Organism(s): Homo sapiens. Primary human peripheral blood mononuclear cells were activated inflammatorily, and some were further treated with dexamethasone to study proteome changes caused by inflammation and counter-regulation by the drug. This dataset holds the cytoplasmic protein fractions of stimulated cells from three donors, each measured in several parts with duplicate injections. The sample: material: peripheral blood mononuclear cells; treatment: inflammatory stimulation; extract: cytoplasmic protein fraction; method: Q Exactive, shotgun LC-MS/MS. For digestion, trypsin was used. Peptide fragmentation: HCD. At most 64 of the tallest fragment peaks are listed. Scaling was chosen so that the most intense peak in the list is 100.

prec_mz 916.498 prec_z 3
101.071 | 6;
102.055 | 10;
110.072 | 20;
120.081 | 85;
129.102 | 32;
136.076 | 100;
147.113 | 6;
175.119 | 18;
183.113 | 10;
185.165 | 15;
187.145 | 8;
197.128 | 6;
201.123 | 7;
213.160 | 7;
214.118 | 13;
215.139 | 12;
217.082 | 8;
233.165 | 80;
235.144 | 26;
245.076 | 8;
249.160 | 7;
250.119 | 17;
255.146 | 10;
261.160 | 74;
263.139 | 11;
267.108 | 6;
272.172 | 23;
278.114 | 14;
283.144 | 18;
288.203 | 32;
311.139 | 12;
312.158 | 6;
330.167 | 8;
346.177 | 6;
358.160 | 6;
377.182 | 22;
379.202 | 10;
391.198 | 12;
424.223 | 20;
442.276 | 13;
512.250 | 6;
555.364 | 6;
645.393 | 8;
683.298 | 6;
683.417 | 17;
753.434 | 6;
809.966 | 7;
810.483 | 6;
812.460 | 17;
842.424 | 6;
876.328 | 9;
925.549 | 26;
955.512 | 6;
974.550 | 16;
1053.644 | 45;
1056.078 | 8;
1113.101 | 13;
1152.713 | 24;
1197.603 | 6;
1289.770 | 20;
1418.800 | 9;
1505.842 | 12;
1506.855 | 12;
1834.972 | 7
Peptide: IFYVNYLSELSEHVKLEQLGIPR
Match confidence: confident
Modified residues: none
Calculated mass: 2746.4694 Da
Matched intensity: 81%
Organism: Homo sapiens
Stretches of unproven order: I1-F2, L7-E9, G20-I21
Fragment matches:
101.071 | 6 imm Q;
102.055 | 10 imm E;
110.072 | 20 imm H;
120.081 | 85 imm F;
129.102 | 32 unassigned;
136.076 | 100 imm Y;
147.113 | 6 unassigned;
175.119 | 18 y1;
183.113 | 10 internal-LS-18;
185.165 | 15 unassigned;
187.145 | 8 unassigned;
197.128 | 6 unassigned;
201.123 | 7 internal-LS;
213.160 | 7 unassigned;
214.118 | 13 internal-VN;
215.139 | 12 unassigned;
217.082 | 8 internal-SE;
233.165 | 80 a2;
235.144 | 26 internal-YV-28;
245.076 | 8 unassigned;
249.160 | 7 unassigned;
250.119 | 17 internal-NY-28;
255.146 | 10 y2-17;
261.160 | 74 b2;
263.139 | 11 internal-YV;
267.108 | 6 internal-EH;
272.172 | 23 y2;
278.114 | 14 internal-NY;
283.144 | 18 internal-FY-28;
288.203 | 32 unassigned;
311.139 | 12 internal-FY;
312.158 | 6 internal-LSE-18;
330.167 | 8 internal-LSE;
346.177 | 6 unassigned;
358.160 | 6 unassigned;
377.182 | 22 internal-YVN;
379.202 | 10 unassigned;
391.198 | 12 internal-NYL;
424.223 | 20 b3;
442.276 | 13 y4;
512.250 | 6 unassigned;
555.364 | 6 y5;
645.393 | 8 y11^2+;
683.298 | 6 unassigned;
683.417 | 17 y6;
753.434 | 6 y13^2+;
809.966 | 7 y14^2+;
810.483 | 6 unassigned;
812.460 | 17 y7;
842.424 | 6 unassigned;
876.328 | 9 unassigned;
925.549 | 26 y8;
955.512 | 6 unassigned;
974.550 | 16 y17^2+;
1053.644 | 45 y9;
1056.078 | 8 y18^2+;
1113.101 | 13 y19^2+;
1152.713 | 24 y10;
1197.603 | 6 unassigned;
1289.770 | 20 y11;
1418.800 | 9 y12;
1505.842 | 12 y13;
1506.855 | 12 y13 iso1;
1834.972 | 7 unassigned